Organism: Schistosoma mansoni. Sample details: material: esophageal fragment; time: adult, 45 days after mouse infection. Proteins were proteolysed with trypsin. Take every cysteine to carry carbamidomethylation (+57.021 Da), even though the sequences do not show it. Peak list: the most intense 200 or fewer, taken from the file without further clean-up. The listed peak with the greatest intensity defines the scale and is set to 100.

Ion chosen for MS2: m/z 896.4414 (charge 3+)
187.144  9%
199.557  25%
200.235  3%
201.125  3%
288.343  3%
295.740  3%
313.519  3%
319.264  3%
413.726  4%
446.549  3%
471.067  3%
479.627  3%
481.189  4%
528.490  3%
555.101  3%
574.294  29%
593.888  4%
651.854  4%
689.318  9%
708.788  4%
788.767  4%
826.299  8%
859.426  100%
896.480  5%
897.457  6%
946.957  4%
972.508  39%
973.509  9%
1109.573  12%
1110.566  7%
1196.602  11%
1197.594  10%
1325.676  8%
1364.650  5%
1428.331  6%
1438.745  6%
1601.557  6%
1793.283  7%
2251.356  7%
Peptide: ITPMHDESEPILQSHLGLDSQSPR
Confidence: 90%
Modifications: none
Theoretical neutral mass: 2686.3021 Da
Cleavages seen: 6 of 23
Order taken from the database: I1-Q13, G17-L18, S20-R24
Ions assigned:
* 187.144 = a2
* 481.189 = PMHD internal
* 574.294 = y5
* 689.318 = y6
* 859.426 = y8
* 972.508 = y9
* 973.509 = y9 M+1
* 1109.573 = y10
* 1196.602 = y11